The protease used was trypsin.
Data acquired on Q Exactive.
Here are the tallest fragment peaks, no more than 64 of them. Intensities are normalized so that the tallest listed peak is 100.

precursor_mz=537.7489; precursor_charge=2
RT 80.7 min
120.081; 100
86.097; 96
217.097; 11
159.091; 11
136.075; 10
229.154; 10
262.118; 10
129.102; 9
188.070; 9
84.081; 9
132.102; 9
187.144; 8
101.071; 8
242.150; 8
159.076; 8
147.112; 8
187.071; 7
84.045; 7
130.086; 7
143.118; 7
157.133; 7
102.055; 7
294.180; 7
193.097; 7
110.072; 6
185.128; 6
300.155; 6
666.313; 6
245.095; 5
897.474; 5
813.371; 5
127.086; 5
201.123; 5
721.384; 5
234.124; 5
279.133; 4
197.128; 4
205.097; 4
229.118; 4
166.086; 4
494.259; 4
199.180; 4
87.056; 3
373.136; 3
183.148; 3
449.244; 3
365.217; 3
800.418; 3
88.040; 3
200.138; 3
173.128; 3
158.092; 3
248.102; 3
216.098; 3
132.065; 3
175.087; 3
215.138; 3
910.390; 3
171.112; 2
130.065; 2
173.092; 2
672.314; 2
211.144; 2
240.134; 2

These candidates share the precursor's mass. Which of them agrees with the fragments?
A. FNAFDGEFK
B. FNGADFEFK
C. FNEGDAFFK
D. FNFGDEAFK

Candidate D, FNFGDEAFK.

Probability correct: 99%
Peak identities: 147.112 y1, 294.180 y2, 365.217 y3, 494.259 y4, 666.313 y6, 813.371 y7, 262.118 b2, 129.102 y1-H2O, 130.086 y1-NH3, 234.124 a2, 373.136 int. GDEA, 84.045 immonium E-H2O, 84.081 immonium K-NH3, 87.056 immonium N, 88.040 immonium D, 102.055 immonium E, 120.081 immonium F